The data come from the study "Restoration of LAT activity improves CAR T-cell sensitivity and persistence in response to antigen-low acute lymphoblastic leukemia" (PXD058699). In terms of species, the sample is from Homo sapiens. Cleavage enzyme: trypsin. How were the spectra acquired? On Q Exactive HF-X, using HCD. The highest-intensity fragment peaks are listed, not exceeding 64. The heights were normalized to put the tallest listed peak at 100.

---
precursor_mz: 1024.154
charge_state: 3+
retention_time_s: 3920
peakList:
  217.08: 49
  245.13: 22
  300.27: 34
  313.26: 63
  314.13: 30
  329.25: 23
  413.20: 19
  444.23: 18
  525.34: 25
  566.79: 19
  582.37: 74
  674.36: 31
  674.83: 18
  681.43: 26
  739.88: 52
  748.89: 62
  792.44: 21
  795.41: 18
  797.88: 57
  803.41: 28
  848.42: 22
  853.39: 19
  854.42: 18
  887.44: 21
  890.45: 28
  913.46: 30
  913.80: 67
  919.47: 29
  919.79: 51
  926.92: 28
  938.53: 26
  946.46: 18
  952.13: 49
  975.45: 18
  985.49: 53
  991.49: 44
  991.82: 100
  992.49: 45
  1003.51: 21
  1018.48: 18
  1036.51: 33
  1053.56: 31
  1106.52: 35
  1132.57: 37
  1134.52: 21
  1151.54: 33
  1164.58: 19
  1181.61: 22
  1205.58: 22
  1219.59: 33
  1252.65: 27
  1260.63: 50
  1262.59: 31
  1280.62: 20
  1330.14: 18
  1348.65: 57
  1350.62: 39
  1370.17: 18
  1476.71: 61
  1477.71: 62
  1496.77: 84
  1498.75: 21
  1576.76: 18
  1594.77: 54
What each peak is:
313.26,y2
525.34,y4
582.37,y5
681.43,y6
848.42,y7
1036.51,y9
1151.54,y10
1350.62,y12
1594.77,y14
797.88,y14++
1134.52,y20++
952.13,y25+++
217.08,b2
314.13,b3
413.20,b4
674.36,b6
803.41,b7
890.45,b8
1106.52,b10
1219.59,b11
1348.65,b12
674.83,b12++
1476.71,b13
938.53,y9-H3PO4
1053.56,y10-H3PO4
1181.61,y11-H3PO4
1252.65,y12-H3PO4
1496.77,y14-H3PO4
1576.76,y14-H2O
748.89,y14-H3PO4++
853.39,y15-NH3++
1280.62,y23-H3PO4++
1370.17,y24-H2O++
887.44,b16-H2O++
991.49,precursor-H3PO4+++
1018.48,precursor-NH3+++
245.13,int PF
329.25,int PVK[Label:2H(4)]
444.23,int QPFA
991.82,precursor-H3PO4+++ M+1
1477.71,b13 M+1
Suggested sequence: SEPVK[Label:2H(4)]EESSELEQPFAQDTSS[Phospho]VGPDR[Label:13C(6)]K[Label:2H(4)]
Confidence in the match: moderate, 65%
Other candidates: SEPVK[Label:2H(4)]EESSELEQPFAQDTS[Phospho]SVGPDR[Label:13C(6)]K[Label:2H(4)] (very low, 25%); SEPVK[Label:2H(4)]EESSELEQPFAQDT[Phospho]SSVGPDR[Label:13C(6)]K[Label:2H(4)] (very low, 5%)
Neutral mass: 3069.440 Da